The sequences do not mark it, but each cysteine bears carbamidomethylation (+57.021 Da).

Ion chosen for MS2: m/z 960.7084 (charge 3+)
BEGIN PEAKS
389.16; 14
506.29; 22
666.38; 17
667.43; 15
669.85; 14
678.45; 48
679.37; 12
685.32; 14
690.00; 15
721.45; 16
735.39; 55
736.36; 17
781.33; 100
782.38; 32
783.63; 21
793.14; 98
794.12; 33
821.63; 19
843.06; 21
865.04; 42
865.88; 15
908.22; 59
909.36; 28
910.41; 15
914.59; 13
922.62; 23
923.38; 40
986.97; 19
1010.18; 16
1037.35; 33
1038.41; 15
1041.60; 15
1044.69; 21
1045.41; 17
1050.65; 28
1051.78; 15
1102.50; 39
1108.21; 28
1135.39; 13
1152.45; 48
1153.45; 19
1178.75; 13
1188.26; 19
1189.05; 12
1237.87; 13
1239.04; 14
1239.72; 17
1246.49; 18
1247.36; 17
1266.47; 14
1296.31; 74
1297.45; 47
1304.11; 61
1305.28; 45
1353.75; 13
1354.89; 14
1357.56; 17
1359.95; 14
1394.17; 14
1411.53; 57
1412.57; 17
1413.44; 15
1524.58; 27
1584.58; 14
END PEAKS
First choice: RHLVCN(deam)GDQDCLDGSDEDDCEDVR
Confidence: 0.95
Modifications: deamidation on N6
Molecular formula: C109H170N36O50S3
Calculated monoisotopic mass: 2879.1029 Da
Cleavages seen: 15 of 23
Taxon: Homo sapiens
Fragment matches:
BEGIN PEAKS
389.16; 14 y3
506.29; 22 b4
666.38; 17 b5
667.43; 15 unassigned
669.85; 14 unassigned
678.45; 48 y5
679.37; 12 y5 isotope
685.32; 14 unassigned
690.00; 15 unassigned
721.45; 16 unassigned
735.39; 55 b12^2
736.36; 17 unassigned
781.33; 100 b6
782.38; 32 b6 isotope
783.63; 21 unassigned
793.14; 98 y6 or b13^2
794.12; 33 unassigned
821.63; 19 b14^2
843.06; 21 y14^2
865.04; 42 b15^2
865.88; 15 unassigned
908.22; 59 y7
909.36; 28 y7 isotope
910.41; 15 unassigned
914.59; 13 unassigned
922.62; 23 b16^2
923.38; 40 unassigned
986.97; 19 b17^2
1010.18; 16 unassigned
1037.35; 33 y8
1038.41; 15 y8 isotope
1041.60; 15 unassigned
1044.69; 21 b18^2
1045.41; 17 unassigned
1050.65; 28 y18^2
1051.78; 15 unassigned
1102.50; 39 unassigned
1108.21; 28 y19^2
1135.39; 13 y9-NH3
1152.45; 48 y9
1153.45; 19 y9 isotope
1178.75; 13 unassigned
1188.26; 19 y20^2
1189.05; 12 unassigned
1237.87; 13 unassigned
1239.04; 14 unassigned
1239.72; 17 unassigned
1246.49; 18 b21^2
1247.36; 17 unassigned
1266.47; 14 unassigned
1296.31; 74 y11
1297.45; 47 y11 isotope
1304.11; 61 b22^2
1305.28; 45 unassigned
1353.75; 13 b23^2 or y23-H2O^2
1354.89; 14 unassigned
1357.56; 17 unassigned
1359.95; 14 unassigned
1394.17; 14 unassigned
1411.53; 57 y12
1412.57; 17 y12 isotope
1413.44; 15 unassigned
1524.58; 27 y13
1584.58; 14 b13
END PEAKS

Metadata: Sample: Homo sapiens. Proteins were digested with trypsin. Fragmentation by CID; spectra measured on LTQ Orbitrap Elite. Expect fragment mass errors of up to 0.5 m/z.